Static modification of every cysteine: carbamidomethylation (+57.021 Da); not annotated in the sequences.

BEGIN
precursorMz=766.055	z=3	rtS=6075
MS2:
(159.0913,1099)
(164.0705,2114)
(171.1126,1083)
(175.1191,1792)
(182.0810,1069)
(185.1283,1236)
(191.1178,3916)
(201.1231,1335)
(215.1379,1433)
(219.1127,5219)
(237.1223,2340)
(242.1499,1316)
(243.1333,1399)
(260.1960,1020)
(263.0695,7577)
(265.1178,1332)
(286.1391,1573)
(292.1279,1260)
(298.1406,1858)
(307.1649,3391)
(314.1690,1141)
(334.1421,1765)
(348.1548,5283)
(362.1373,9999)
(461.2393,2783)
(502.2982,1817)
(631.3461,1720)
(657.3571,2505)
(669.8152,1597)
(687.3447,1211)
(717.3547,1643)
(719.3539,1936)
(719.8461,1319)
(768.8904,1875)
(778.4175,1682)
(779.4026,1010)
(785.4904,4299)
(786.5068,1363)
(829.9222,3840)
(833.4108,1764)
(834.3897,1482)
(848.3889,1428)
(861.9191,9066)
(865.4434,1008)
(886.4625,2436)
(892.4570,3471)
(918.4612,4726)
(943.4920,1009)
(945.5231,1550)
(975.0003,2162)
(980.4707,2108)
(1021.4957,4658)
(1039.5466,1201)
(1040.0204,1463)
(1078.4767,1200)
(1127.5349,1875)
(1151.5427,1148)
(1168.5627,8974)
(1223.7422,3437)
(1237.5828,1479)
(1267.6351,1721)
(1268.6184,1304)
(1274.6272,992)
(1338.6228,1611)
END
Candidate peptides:
  FAELLGEVVTDSTEKNLQM(+15.99)R	firm, 99%
Elemental formula: C98H162N26O35S; Share of listed intensity explained: 37%; Bond coverage: 10 of 19; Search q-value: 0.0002; Order taken from the database: F1-A2, D11-M19
Fragment annotation:
y1 175.12
a2 191.12
b2 219.11
internal GEV 286.14
internal AEL 314.17
b3 348.15
b4 461.24
b6 631.35
y11^2 669.82
y12^2 719.35
y13^2 768.89
y15-CH4SO^2 829.92
y14^2 833.41
y15^2 861.92
y16-CH4SO^2 886.46
y16^2 918.46
y17^2 975.00
y10 1237.58
y11-CH4SO 1274.63
y11 1338.62

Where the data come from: Digested with trypsin.